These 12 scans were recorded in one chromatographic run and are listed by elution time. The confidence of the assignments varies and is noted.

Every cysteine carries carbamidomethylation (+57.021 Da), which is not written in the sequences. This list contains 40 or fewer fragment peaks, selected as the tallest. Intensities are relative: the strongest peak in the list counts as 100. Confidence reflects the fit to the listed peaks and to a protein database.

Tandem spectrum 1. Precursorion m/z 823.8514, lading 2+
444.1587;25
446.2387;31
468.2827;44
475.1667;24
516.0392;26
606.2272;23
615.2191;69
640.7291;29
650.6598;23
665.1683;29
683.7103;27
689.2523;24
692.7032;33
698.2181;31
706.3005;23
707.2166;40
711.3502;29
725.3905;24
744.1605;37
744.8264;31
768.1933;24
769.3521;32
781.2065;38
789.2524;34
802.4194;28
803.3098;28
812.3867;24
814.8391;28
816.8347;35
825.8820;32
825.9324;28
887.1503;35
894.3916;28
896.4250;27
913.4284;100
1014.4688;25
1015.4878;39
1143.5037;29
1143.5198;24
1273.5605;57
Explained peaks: 711.3502 -> y6, 812.3867 -> y7, 913.4284 -> y8, 1014.4688 -> y9, 1143.5198 -> y10, 744.8264 -> y13++, 896.4250 -> y8-NH3, 615.2191 -> b6-H2O, 814.8391 -> parent-H2O++, 475.1667 -> internal SEEE
Candidate: SASEEETTTNEPSHK
Estimated confidence: high, 90%
Intensity explained: 29%
Bonds covered: 6 of 14
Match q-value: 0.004
Stretches of unproven order: S1-A2, S3-E5, N10-K15

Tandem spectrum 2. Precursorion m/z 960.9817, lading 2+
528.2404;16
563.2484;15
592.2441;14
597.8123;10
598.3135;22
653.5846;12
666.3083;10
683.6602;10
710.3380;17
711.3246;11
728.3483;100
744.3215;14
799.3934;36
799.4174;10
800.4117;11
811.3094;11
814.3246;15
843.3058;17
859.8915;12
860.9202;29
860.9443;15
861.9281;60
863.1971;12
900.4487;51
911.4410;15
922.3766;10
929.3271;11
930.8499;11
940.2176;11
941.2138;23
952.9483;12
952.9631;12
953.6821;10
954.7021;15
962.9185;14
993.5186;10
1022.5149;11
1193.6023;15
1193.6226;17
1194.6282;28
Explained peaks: 799.4174 -> y7, 900.4487 -> y8, 1193.6226 -> y11, 860.9443 -> y16++, 911.4410 -> y17++, 728.3483 -> b7, 710.3380 -> b7-H2O, 711.3246 -> b7-NH3, 528.2404 -> internal PSQSQ
Candidate: VTPSQSQPPVTPSQSQPR
Estimated confidence: high, 90%
Intensity explained: 33%
Bonds covered: 5 of 17
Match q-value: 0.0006
Stretches of unproven order: P3-Q7, P8-V10, P12-R18

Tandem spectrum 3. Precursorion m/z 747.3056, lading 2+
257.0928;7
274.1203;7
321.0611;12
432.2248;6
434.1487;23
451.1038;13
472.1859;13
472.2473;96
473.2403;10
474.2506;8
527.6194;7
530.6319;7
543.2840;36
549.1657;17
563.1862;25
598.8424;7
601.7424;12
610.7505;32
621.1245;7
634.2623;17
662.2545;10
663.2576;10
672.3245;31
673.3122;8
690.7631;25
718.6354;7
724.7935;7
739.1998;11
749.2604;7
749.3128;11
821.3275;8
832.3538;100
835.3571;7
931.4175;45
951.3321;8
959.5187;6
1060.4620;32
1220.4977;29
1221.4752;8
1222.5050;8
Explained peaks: 472.2473 -> y4, 543.2840 -> y5, 672.3245 -> y6, 832.3538 -> y7, 931.4175 -> y8, 1060.4620 -> y9, 1220.4977 -> y10, 610.7505 -> y10++, 690.7631 -> y11++, 274.1203 -> b2, 434.1487 -> b3, 563.1862 -> b4, 662.2545 -> b5, 951.3321 -> b7, 601.7424 -> y10-H2O++, 634.2623 -> a5
Candidate: LCCEVCEAPAER
Estimated confidence: very high, 99%
Intensity explained: 71%
Bonds covered: 8 of 11
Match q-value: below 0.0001
Stretches of unproven order: P9-R12

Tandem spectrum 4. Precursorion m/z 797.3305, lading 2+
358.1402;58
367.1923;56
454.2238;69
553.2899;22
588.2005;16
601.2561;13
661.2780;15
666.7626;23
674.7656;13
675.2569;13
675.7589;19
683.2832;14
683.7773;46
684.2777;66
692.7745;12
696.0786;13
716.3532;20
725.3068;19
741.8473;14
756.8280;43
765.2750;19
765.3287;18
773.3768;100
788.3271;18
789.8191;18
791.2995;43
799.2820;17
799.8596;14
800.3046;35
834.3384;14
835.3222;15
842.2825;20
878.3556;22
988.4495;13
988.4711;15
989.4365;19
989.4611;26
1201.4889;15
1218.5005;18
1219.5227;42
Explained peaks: 367.1923 -> y3, 454.2238 -> y4, 553.2899 -> y5, 716.3532 -> y6, 773.3768 -> y7, 988.4711 -> y9, 588.2005 -> b5-H2O, 788.3271 -> parent-H2O++
Candidate: EEMTDNTGYVSGYK
Estimated confidence: high, 90%
Intensity explained: 30%
Bonds covered: 6 of 13
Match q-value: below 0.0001
Stretches of unproven order: E1-D5, N6-T7, G12-K14

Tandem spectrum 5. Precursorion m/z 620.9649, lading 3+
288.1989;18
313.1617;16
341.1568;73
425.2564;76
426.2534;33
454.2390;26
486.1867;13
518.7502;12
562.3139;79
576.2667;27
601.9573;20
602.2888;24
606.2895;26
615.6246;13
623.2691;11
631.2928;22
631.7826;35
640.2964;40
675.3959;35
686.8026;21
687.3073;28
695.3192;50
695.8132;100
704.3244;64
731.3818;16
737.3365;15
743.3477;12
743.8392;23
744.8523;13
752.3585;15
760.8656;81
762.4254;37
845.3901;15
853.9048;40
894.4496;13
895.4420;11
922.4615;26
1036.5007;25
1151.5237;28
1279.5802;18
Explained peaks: 288.1989 -> y2, 425.2564 -> y3, 562.3139 -> y4, 675.3959 -> y5, 762.4254 -> y6, 922.4615 -> y7, 1036.5007 -> y8, 518.7502 -> y8++, 1151.5237 -> y9, 576.2667 -> y9++, 1279.5802 -> y10, 640.2964 -> y10++, 704.3244 -> y11++, 760.8656 -> y12++, 853.9048 -> y13++, 601.9573 -> y14+++, 341.1568 -> b3, 454.2390 -> b4, 631.2928 -> y10-H2O++, 631.7826 -> y10-NH3++, 695.3192 -> y11-H2O++, 695.8132 -> y11-NH3++, 752.3585 -> y12-NH3++, 845.3901 -> y13-NH3++, 313.1617 -> a3, 486.1867 -> internal QQDN, 602.2888 -> y14+++ isotope
Candidate: GPWLQQDNCSLHHLR
Estimated confidence: very high, 99%
Intensity explained: 81%
Bonds covered: 13 of 14
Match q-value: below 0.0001
Stretches of unproven order: L14-R15

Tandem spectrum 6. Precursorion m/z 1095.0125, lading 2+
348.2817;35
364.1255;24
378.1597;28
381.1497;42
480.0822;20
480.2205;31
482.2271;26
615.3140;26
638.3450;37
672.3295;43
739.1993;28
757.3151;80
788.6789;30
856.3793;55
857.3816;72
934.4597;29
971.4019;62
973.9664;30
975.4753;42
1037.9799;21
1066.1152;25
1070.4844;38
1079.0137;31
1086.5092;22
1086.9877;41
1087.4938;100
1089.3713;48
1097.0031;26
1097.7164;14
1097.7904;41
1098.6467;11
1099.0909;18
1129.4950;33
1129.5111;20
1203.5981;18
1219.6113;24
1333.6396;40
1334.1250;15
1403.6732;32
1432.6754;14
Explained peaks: 615.3140 -> y5, 672.3295 -> y6, 934.4597 -> y8, 1333.6396 -> y13, 1432.6754 -> y14, 1037.9799 -> y19++, 381.1497 -> b3, 480.2205 -> b4, 757.3151 -> b6, 856.3793 -> b7, 971.4019 -> b8, 1070.4844 -> b9, 364.1255 -> b3-NH3, 1086.5092 -> parent-NH3++, 378.1597 -> internal YVD
Candidate: NEHVNYVDVGGAYVGPTQNR
Estimated confidence: high, 90%
Intensity explained: 40%
Bonds covered: 10 of 19
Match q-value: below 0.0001
Stretches of unproven order: E2-H3, N5-Y6, G10-A12, Y13-V14, P16-R20

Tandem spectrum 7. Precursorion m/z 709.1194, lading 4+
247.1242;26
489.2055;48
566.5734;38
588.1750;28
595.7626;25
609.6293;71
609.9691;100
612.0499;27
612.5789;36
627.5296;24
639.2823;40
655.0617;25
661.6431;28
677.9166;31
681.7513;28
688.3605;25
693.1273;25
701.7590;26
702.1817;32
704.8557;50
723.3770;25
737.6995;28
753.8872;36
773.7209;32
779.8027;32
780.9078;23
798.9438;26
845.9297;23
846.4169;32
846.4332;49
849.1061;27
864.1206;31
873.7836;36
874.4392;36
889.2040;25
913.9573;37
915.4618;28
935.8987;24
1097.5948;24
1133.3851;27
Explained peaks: 1097.5948 -> y9, 780.9078 -> y13++, 913.9573 -> y15++, 773.7209 -> b21+++, 849.1061 -> b23+++, 704.8557 -> parent-NH3++++
Candidate: GRPSPLQSAIHESYGRPEEQVLINR
Estimated confidence: low, 60%

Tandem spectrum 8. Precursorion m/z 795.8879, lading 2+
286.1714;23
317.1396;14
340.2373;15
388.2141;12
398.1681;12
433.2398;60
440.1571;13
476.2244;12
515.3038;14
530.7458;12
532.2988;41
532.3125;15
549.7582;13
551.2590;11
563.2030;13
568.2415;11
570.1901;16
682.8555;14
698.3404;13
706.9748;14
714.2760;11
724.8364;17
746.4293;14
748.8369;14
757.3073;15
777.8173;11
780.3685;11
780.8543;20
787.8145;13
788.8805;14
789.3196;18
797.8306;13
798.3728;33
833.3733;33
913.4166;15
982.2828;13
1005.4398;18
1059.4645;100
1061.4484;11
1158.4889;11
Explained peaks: 833.3733 -> y7, 1059.4645 -> y9, 286.1714 -> b3, 433.2398 -> b4, 532.3125 -> b5
Candidate: SVVFVPEPCSQDVK
Estimated confidence: high, 90%
Intensity explained: 31%
Bonds covered: 4 of 13
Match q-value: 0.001
Stretches of unproven order: S1-V3, P6-E7, P8-K14

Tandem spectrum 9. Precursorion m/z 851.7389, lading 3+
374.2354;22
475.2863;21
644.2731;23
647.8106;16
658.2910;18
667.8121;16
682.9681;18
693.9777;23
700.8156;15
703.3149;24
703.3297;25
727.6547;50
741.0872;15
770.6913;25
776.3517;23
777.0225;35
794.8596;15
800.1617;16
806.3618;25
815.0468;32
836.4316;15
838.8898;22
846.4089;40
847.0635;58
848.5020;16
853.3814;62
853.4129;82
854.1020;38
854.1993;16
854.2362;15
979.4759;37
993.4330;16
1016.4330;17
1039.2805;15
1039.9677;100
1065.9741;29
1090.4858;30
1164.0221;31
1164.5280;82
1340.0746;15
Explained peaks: 979.4759 -> y8, 1039.9677 -> y17++, 1090.4858 -> y18++, 1164.0221 -> y19++, 776.3517 -> y19+++, 374.2354 -> b3, 475.2863 -> b4, 1164.5280 -> y19++ isotope
Candidate: ILFTPEENKDYSHTLTCVTER
Estimated confidence: low, 60%

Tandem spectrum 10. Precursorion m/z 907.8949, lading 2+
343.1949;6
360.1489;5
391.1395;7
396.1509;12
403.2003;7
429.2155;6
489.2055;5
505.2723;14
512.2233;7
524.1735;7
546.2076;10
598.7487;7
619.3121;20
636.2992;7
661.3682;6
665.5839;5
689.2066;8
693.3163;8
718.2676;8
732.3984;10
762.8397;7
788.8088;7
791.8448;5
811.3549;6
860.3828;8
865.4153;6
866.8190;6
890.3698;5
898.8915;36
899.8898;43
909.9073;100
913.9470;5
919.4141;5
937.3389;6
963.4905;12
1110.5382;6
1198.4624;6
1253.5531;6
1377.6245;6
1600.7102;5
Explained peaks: 505.2723 -> y4, 619.3121 -> y5, 732.3984 -> y6, 360.1489 -> b4, 546.2076 -> b6, 762.8397 -> y13-H2O++, 791.8448 -> y14-NH3++, 689.2066 -> b7-NH3, 898.8915 -> parent-H2O++, 524.1735 -> internal DCFT
Candidate: QSGSADCFTELNIMNK
Estimated confidence: high, 90%
Intensity explained: 27%
Bonds covered: 5 of 15
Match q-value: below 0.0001
Stretches of unproven order: Q1-S4, A5-D6, C7-E10, I13-K16

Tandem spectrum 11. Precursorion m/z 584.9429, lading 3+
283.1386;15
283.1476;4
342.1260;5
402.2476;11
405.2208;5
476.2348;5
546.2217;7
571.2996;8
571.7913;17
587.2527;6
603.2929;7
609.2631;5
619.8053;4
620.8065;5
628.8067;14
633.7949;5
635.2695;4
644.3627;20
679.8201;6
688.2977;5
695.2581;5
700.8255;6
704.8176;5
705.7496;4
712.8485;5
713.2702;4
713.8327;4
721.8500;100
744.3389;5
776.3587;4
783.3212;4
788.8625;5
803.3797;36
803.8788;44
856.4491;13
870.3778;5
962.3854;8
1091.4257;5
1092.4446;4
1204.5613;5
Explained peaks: 402.2476 -> y3, 644.3627 -> y5, 856.4491 -> y7, 571.2996 -> y9++, 628.8067 -> y10++, 721.8500 -> y11++, 803.3797 -> y12++, 619.8053 -> y10-H2O++, 712.8485 -> y11-H2O++, 1092.4446 -> b8-NH3, 546.2217 -> b8-H2O++, 283.1476 -> a2, 342.1260 -> internal EPD, 587.2527 -> internal WDRE, 803.8788 -> y12++ isotope
Candidate: FYWDREPDELNIR
Estimated confidence: very high, 99%
Intensity explained: 66%
Bonds covered: 7 of 12
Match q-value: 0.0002
Stretches of unproven order: R5-E6, P7-D8, E9-L10, N11-R13

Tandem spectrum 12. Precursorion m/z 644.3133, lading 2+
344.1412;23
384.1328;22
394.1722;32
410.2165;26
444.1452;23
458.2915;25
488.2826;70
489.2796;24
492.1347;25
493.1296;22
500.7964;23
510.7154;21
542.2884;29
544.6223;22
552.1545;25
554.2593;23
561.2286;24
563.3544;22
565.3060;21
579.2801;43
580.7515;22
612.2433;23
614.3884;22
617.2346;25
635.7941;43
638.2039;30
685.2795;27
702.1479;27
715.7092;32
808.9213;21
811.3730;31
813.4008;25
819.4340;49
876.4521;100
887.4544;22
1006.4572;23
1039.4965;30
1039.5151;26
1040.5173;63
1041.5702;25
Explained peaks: 488.2826 -> y4, 819.4340 -> y7, 410.2165 -> y7++, 876.4521 -> y8, 1039.5151 -> y9, 394.1722 -> b3-H2O
Candidate: FTYGPSFPPFK
Estimated confidence: high, 90%
Intensity explained: 25%
Bonds covered: 4 of 10
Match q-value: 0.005
Stretches of unproven order: F1-T2, P5-F7, P8-K11

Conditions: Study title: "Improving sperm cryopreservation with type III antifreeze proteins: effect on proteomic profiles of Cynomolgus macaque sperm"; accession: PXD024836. Sample conditions: organism: Macaca fascicularis; material: sperm. Proteins were digested with trypsin. Analysis was carried out on timsTOF Pro.